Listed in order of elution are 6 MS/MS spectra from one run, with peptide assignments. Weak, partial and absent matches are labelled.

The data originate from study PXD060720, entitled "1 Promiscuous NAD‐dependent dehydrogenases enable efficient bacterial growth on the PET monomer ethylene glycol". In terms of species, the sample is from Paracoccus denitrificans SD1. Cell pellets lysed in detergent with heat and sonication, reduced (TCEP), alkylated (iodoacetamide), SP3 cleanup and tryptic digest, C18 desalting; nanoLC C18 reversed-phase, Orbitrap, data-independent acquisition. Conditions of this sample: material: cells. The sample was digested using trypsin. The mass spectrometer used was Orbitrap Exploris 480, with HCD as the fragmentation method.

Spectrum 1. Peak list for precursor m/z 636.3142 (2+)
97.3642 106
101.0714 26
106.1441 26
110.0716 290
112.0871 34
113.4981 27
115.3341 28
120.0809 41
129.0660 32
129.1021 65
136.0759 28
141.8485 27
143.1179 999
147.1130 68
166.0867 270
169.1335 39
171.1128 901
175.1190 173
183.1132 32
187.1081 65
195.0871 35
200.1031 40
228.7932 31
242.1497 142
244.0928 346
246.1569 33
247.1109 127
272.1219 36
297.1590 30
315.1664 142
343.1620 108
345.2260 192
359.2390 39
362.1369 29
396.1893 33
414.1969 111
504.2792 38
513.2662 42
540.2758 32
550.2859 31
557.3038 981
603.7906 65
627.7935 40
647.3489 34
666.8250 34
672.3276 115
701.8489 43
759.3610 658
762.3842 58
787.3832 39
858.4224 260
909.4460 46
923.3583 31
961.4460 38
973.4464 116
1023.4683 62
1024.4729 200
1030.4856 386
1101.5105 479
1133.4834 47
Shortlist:
1. AVAGDVSDPDAVR [confident, 99%]
Precursor error: -1.2 ppm; Protein: Short-chain dehydrogenase/reductase SDR (Pden_2377, A1B4M3); Position in protein: 60-72; Organism: Paracoccus denitrificans
Ions assigned:
mz,ion
143.1179,a2
557.3038,y5
171.1128,b2
759.3610,y7
1101.5105,y11
1030.4856,y10
244.0928,int. AGD
858.4224,y8
345.2260,y3
175.1190,y1
242.1497,b3
973.4464,y9
672.3276,y6
414.1969,b5
343.1620,int. VAGD
187.1081,int. VS
513.2662,b6
627.7935,prec-NH3²⁺
272.1219,int. GDV
112.0871,immonium R-NH3
396.1893,b5-H2O
540.2758,y5-NH3
129.0660,int. AG
101.0714,int. AG-CO

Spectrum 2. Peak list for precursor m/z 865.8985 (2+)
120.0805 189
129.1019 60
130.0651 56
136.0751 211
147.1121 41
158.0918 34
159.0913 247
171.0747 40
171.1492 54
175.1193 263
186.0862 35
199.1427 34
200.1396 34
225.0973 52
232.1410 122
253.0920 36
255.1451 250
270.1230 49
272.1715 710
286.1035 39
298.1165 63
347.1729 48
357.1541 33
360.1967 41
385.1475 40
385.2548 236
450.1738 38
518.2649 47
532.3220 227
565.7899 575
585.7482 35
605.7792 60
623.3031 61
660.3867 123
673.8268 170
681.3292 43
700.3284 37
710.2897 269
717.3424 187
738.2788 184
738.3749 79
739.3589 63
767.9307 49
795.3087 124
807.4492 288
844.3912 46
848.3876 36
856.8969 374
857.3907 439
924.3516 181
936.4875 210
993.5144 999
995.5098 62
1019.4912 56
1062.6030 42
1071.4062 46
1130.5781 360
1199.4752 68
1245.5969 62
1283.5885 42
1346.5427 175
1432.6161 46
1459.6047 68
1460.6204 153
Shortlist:
1. [Gln->pyro-Glu]-QWSTDHGEFQFLPR [confident, 99%]
Precursor error: -1.4 ppm; Protein: Nitrite/sulfite reductase, hemoprotein beta-component, ferrodoxin domain protein (Pden_0655, A1AZS3); Position in protein: 151-164; Organism: Paracoccus denitrificans
Ions assigned:
mz,ion
993.5144,y8
272.1715,y2
565.7899,y9²⁺
857.3907,prec-NH3²⁺
856.8969,prec-H2O²⁺
1130.5781,y9
807.4492,y6
710.2897,a6
175.1193,y1
255.1451,y2-NH3
159.0913,immonium W
385.2548,y3
532.3220,y4
936.4875,y7
120.0805,immonium F
717.3424,y12²⁺
738.2788,b6
924.3516,b8
1346.5427,b11
673.8268,y11²⁺
795.3087,b7
660.3867,y5
1459.6047,b12
1199.4752,b10
298.1165,b2
1245.5969,y10
623.3031,y10²⁺
225.0973,int. DH-CO
270.1230,a2
1071.4062,b9
385.1475,b3
253.0920,int. DH
158.0918,y1-NH3
357.1541,a3

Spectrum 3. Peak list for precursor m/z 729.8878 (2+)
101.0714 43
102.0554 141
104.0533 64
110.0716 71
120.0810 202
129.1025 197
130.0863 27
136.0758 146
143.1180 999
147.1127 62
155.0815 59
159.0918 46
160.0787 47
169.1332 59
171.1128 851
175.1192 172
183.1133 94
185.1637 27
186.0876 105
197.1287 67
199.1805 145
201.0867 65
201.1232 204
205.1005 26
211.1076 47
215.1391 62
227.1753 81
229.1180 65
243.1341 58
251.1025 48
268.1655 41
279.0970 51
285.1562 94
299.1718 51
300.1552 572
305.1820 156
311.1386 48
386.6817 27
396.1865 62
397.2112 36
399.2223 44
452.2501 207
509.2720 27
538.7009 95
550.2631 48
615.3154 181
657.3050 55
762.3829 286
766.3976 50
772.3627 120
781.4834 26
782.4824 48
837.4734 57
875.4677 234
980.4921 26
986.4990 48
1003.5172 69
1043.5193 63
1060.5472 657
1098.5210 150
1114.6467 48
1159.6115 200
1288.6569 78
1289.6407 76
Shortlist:
1. GIEVGQIFYFGTK [confident, 99%]
Precursor error: +3.8 ppm; Protein: Proline--tRNA ligase (proS, A1B1L0); Position in protein: 281-293; Organism: Paracoccus denitrificans
Ions assigned:
mz,ion
143.1180,a2
171.1128,b2
1060.5472,y9
300.1552,b3
762.3829,y6
875.4677,y7
452.2501,y4
201.1232,int. EV-CO
120.0810,immonium F
1159.6115,y10
129.1025,y1-H2O
615.3154,y5
305.1820,y3
136.0758,immonium Y
102.0554,immonium E
186.0876,int. GQ
285.1562,int. VGQ
1288.6569,y11
1003.5172,y8
229.1180,int. EV
1043.5193,y9-NH3
215.1391,int. IE-CO
147.1127,y1
243.1341,int. IE
299.1718,int. GQI
986.4990,y8-NH3
311.1386,int. FY
211.1076,int. EV-H2O
399.2223,b4
101.0714,immonium Q
130.0863,y1-NH3

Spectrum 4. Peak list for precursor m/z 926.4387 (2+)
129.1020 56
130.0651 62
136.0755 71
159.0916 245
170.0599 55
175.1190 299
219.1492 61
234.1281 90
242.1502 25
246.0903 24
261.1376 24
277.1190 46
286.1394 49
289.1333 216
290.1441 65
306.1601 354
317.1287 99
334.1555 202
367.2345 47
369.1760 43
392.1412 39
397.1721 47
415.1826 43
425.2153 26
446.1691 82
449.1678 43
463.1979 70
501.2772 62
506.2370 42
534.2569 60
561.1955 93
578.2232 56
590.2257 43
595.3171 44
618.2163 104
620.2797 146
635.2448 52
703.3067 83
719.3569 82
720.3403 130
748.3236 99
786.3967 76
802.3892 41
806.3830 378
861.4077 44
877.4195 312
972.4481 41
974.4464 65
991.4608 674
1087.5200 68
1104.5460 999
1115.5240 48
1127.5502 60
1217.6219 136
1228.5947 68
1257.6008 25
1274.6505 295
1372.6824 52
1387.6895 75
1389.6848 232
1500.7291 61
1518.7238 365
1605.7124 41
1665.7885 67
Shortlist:
1. WFEDGILNASVNCIDR [fairly confident, 90%]
Protein: Acetyl-coenzyme A synthetase (acsA, A1BAR9); Position in protein: 70-85; Organism: Paracoccus denitrificans
Ions assigned:
mz,ion
1104.5460,y10
991.4608,y9
806.3830,y7
1518.7238,y14
306.1601,a2
877.4195,y8
175.1190,y1
1274.6505,y12
159.0916,immonium W
1389.6848,y13
334.1555,b2
620.2797,y5
1217.6219,y11
748.3236,b6
317.1287,int. VNC
719.3569,y6
446.1691,int. NCID
463.1979,b3
1087.5200,y10-NH3
1665.7885,y15
290.1441,y2
974.4464,y9-NH3
1500.7291,y14-H2O
578.2232,b4
635.2448,b5
286.1394,int. DGI
1115.5240,b10-H2O
277.1190,int. FE
861.4077,b7
415.1826,int. EDGI
449.1678,int. FEDG
506.2370,y4

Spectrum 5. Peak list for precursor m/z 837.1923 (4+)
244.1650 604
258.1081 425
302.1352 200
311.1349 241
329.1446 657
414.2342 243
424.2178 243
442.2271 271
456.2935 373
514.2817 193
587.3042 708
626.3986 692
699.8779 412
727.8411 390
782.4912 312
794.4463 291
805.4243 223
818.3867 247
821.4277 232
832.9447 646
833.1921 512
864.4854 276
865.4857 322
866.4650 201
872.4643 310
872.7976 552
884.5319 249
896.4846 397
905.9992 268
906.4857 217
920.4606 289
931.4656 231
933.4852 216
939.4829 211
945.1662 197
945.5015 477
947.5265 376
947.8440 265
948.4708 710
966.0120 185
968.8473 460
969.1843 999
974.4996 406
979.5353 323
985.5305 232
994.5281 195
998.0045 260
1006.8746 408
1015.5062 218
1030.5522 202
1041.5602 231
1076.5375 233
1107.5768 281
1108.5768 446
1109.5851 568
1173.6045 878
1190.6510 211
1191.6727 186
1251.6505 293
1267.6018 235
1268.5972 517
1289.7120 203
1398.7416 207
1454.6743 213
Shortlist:
1. EGAAIAFAHGLNVHFGLIEPKPGVDVIM[Oxidation]MAPK [tentative, 50%]
2. EGAAIAFAHGLNVHFGLIEPKPGVDVIMM[Oxidation]APK [doubtful, 35%]
The peaks do not settle the modification site.
Protein: Ketol-acid reductoisomerase (NADP(+)) (ilvC, A1B2W3); Position in protein: 100-131; Organism: Paracoccus denitrificans
Ions assigned (top candidate):
mz,ion
969.1843,y27³⁺ M+1
1173.6045,y11
587.3042,y11²⁺
329.1446,b4
832.9447,prec-NH3⁴⁺
244.1650,y2
872.7976,y24³⁺ M+1
833.1921,prec-NH3⁴⁺ M+1
945.5015,y26³⁺ M+1
968.8473,y27³⁺
258.1081,b3
699.8779,y13²⁺
974.4996,b19²⁺
947.5265,y18-CH4SO²⁺
979.5353,y18²⁺
872.4643,y24³⁺
1251.6505,b13
920.4606,y8
442.2271,b5
905.9992,y17²⁺
424.2178,b5-H2O
414.2342,a5
311.1349,b4-H2O
1076.5375,y10
805.4243,y7
1398.7416,y13
945.1662,y26³⁺
966.0120,b19-NH3²⁺

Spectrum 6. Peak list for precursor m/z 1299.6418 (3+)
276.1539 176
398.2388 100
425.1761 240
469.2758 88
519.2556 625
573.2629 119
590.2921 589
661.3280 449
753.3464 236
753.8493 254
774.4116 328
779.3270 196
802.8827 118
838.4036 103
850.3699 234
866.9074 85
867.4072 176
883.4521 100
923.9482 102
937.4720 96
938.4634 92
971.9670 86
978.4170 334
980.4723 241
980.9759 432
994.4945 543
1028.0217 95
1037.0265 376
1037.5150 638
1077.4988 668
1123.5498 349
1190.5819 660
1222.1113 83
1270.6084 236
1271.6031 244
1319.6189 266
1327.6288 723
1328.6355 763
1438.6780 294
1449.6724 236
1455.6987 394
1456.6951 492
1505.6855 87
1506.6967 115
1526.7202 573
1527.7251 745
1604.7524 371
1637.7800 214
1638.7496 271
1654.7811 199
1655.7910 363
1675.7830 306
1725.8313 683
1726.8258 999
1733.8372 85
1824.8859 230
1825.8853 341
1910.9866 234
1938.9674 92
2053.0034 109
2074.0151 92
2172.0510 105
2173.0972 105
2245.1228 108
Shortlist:
1. AHDTPEQAQVIEEGVAGLNLVAQAQGFEGYLAAGWEK [confident, 99%]
Precursor error: +0.5 ppm; Protein: Twin-arginine translocation pathway signal (Pden_4709, A1BB76); Position in protein: 85-121; Organism: Paracoccus denitrificans
Ions assigned:
mz,ion
1726.8258,y16 M+1
1328.6355,y12 M+1
1527.7251,y14 M+1
1327.6288,y12
1725.8313,y16
1077.4988,b10
1190.5819,b11
519.2556,y4
590.2921,y5
1526.7202,y14
994.4945,y9
1456.6951,y13 M+1
661.3280,y6
980.9759,b19²⁺ M+1
1455.6987,y13
1037.0265,b20²⁺
1604.7524,b15
1655.7910,y15 M+1
1123.5498,y10
1825.8853,y17 M+1
978.4170,b9
774.4116,y7
1675.7830,b16
1438.6780,y13-NH3
1319.6189,b12
753.8493,b14²⁺ M+1
1271.6031,y11 M+1
980.4723,b19²⁺
425.1761,b4
1270.6084,y11
753.3464,b14²⁺
850.3699,b8
1824.8859,y17
1637.7800,y15-NH3
1654.7811,y15
779.3270,b7
867.4072,b17²⁺ M+1
276.1539,y2
573.2629,y5-NH3
802.8827,b15²⁺
1506.6967,b14 M+1
838.4036,b16²⁺
398.2388,int. GLNL
937.4720,y8
1028.0217,b20-H2O²⁺
1505.6855,b14
971.9670,b19-NH3²⁺
866.9074,b17²⁺